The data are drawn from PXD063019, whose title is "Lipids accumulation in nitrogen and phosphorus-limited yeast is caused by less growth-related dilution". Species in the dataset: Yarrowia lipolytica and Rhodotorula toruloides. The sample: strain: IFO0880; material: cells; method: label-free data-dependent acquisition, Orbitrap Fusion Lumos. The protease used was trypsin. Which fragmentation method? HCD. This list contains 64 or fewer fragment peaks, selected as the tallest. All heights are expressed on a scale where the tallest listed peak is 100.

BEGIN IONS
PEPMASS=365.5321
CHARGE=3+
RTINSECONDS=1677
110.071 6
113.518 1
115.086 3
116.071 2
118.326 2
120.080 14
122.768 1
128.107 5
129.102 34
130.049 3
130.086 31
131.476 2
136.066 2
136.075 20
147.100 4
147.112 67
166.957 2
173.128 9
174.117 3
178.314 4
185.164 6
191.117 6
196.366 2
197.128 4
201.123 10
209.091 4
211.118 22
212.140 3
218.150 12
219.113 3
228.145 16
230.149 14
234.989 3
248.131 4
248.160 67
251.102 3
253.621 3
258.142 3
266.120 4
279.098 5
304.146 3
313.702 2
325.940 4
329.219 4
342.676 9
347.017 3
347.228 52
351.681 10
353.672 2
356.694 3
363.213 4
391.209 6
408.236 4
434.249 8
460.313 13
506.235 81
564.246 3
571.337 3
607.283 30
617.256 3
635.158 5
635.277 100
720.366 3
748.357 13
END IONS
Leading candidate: ARYDEIVTK (prob. 99%)
PTMs: none
Calculated mass: 1093.5768 Da
Precursor mass error: -2.1 ppm
Share of listed intensity explained: 79%
Bond coverage: 7 of 8
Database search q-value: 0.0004
Measured neutral mass: 1093.574 Da
Order not shown by the fragments: A1-R2
Annotated peaks: 116.071: y2-NH3 2+; 129.102: y1-H2O; 130.086: y1-NH3; 136.075: Imm-Y; 147.112: y1; 173.128: int. VT-CO; 174.117: y3 2+; 201.123: int. VT; 211.118: b2-NH3; 228.145: b2; 230.149: y2-H2O; 248.160: y2; 251.102: int. YD-CO; 253.621: b4 2+; 279.098: int. YD; 329.219: y3-H2O; 347.228: y3; 363.213: a3; 391.209: b3; 460.313: y4; 506.235: b4; 571.337: y5-H2O; 607.283: a5; 635.277: b5; 720.366: a6; 748.357: b6